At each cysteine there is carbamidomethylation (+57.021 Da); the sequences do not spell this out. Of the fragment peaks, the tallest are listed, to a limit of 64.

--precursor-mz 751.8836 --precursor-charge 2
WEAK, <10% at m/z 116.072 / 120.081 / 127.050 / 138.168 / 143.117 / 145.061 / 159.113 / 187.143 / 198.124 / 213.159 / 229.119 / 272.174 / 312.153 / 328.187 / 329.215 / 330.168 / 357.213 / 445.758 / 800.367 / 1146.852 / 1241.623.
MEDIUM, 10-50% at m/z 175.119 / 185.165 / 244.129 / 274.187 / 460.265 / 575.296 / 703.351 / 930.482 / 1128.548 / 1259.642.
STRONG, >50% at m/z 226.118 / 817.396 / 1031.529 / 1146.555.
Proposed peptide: GSVLDTLNQDWVR 80%; alternatively GSVIDTLNQDWVR 15%
The I/L forms fit the peaks equally well.
Measured neutral mass: 1501.753 Da
Interpreted peaks, taking the likeliest candidate: y1 +R (175.119), y2 +V (274.187), y3 +W (460.265), y4 +D (575.296), y5 +Q (703.351), y6 +N (817.396), y7 +L (930.482), y8 +T (1031.529), y9 +D (1146.555), y10 +L (1259.642), b2 +GS (145.061), b3 +V (244.129), b4 +L (357.213), y6-NH3 (800.367), y9-H2O (1128.548), y10-H2O (1241.623), b2-H2O (127.050), b3-H2O (226.118), internal VL-CO (185.165), internal VL (213.159), internal LD (229.119), internal LDT-H2O (312.153), internal VLD (328.187), internal LDT (330.168)

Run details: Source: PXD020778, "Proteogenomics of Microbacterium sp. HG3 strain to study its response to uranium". This sample is of Microbacterium sp. origin. Sample details: strain: HG3. Proteins were subjected to digestion with trypsin. The instrument in this experiment was Q Exactive HF.